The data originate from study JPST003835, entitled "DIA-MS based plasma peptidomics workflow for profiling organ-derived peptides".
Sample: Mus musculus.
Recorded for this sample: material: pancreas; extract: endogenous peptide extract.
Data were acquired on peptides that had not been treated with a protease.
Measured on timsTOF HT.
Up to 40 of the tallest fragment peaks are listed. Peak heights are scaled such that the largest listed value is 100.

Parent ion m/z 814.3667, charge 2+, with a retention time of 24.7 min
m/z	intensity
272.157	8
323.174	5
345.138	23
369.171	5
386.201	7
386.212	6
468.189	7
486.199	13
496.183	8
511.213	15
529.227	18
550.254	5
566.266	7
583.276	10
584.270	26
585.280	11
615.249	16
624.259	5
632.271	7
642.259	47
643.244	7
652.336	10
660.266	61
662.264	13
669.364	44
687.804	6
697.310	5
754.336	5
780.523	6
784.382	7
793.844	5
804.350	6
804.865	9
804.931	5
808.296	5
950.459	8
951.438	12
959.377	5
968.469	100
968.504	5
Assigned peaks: 272.16 is y3; 386.20 is y4; 669.36 is y7; 784.38 is y8; 968.47 is y10; 345.14 is b3; 529.23 is b5; 660.27 is b6; 959.38 is b9; 369.17 is y4-NH3; 652.34 is y7-NH3; 950.46 is y10-H2O; 951.44 is y10-NH3; 511.21 is b5-H2O; 642.26 is b6-H2O; 643.24 is b6-NH3; 632.27 is a6; 583.28 is internal-PSDPSV
Top hit: TDQPSMPSDPSVNGPV
P(correct): 90%
Mods: none
Formula: C67H106N18O27S
Monoisotopic mass: 1626.7196 Da
Explained intensity: 69%
Backbone bonds with an ion: 7 of 15
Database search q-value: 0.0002
Protein match: Serine/threonine-protein phosphatase 6 regulatory subunit 3 (Ppp6r3, Q922D4)
Residues: 829-844